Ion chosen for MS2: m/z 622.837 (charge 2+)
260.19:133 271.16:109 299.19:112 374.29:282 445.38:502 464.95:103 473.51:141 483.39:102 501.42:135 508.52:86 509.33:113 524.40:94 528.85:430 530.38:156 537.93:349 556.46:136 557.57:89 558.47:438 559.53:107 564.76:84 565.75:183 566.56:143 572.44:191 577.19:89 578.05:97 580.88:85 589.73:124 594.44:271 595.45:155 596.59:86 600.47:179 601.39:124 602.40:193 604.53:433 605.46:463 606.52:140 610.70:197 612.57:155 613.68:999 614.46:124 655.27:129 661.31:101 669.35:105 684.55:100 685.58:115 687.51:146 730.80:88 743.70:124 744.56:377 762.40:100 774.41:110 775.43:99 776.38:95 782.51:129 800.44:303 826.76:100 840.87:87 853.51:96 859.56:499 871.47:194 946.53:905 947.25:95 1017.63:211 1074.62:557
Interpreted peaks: y2+ = 260.19, b4+ = 299.19, y3+ = 374.29, y4+ = 445.38, b6-H2O+ = 483.39, y9++ = 509.33, y10++ = 537.93, y5+ = 558.47, y5+ iso1 = 559.53, y11++ = 594.44, p-H2O++ = 613.68, b7-H2O+ = 669.35, b7+ = 687.51, y6+ = 744.56, b8-H2O+ = 782.51, b8+ = 800.44, b9-H2O+ = 853.51, y7+ = 859.56, b9+ = 871.47, y8+ = 946.53, y9+ = 1017.63, y10+ = 1074.62
Putative IDs:
#1 GLGASDWIANLK | 0.99
Modified residues: none
Monoisotopic mass: 1243.6561 Da
Share of listed intensity explained: 53%
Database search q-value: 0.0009
Measured neutral mass: 1243.659 Da

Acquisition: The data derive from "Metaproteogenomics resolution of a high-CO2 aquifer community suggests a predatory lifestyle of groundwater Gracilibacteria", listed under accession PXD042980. Sample conditions: organism: groundwater microbial community; material: filtered groundwater biomass; setting: high-CO2 cold-water geyser groundwater; extract: SDS protein extract, in-gel tryptic digest. Proteins were cut into peptides with trypsin. These are CID spectra acquired on LTQ Orbitrap Elite. Expect fragment mass errors of up to 0.5 m/z.